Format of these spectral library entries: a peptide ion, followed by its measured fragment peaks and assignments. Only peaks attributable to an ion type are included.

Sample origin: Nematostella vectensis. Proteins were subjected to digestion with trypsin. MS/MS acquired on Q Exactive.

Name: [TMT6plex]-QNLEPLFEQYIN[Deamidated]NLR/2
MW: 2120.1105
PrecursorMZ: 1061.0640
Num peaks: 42
101.071 3 immonium Q
112.087 3 immonium R-NH3
120.080 9 immonium F
136.075 8 immonium Y
158.092 4 y1-NH3
175.118 32 y1
183.148 2 int(PL-CO)
200.139 6 int(NL-CO)
211.143 4 int(PL)
228.133 4 int(NL)
230.077 4 int(N[Deamidated]N)
230.169 46 cleaved tag
271.175 4 y2-NH3
277.117 3 int(FE)
288.202 5 y2
330.233 15 a1
343.160 2 int(IN[Deamidated]N)
358.228 24 b1
385.218 10 y3-NH3
402.245 100 y3
405.177 2 int(FEQ)
444.276 6 a2
472.270 30 b2
487.254 3 int(EPLF)
499.261 3 y4-H2O
500.242 5 y4-NH3
517.271 35 y4
557.359 16 a3
585.354 18 b3
630.355 3 y5
686.400 12 a4
697.368 3 b4-NH3
714.396 48 b4
811.450 4 b5
921.476 4 y7
924.532 9 b6
1043.601 2 a7
1050.522 2 y8
1071.601 5 b7
1200.646 3 b8
1328.705 4 b9
1407.723 13 y11
Probability: 99%